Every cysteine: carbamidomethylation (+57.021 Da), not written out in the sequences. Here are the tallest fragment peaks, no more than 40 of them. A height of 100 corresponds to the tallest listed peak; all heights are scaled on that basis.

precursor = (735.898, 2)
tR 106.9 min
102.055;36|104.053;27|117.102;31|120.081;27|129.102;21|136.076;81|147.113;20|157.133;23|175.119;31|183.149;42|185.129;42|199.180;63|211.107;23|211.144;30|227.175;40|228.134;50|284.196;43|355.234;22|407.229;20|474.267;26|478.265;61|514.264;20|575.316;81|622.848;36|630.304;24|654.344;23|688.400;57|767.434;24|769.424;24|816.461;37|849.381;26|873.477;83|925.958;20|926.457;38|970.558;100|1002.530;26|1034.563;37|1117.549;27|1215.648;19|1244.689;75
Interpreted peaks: 147.113 is y1 +K | 970.558 is y9 | 1215.648 is y12 +GGM | 185.129 is b2 +LA | 129.102 is y1-18 | 157.133 is a2 | 104.053 is M immonium
Best hit: LAAGGMPQSLLDLGK 90%
Mods: none | Formula: C64H111N17O20S | Matched intensity: 16% | Backbone bonds with an ion: 4 of 14 | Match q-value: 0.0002 | Precursor neutral mass: 1469.781 Da
Likely also present: LIGAPPGYVGYDEGGALTEAVR (3+), giving 175.119 is y1 | 227.175 is b2 | 284.196 is b3 | 355.234 is b4 | 474.267 is y4 | 575.316 is y5 | 688.400 is y6 | 769.424 is b8 | 816.461 is y8 | 873.477 is y9 | 1117.549 is y11

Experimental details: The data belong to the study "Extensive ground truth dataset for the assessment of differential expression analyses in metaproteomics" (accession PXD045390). Peptides were generated by digestion with trypsin. Instrument used: Orbitrap Exploris 480. Fragmentation used: HCD.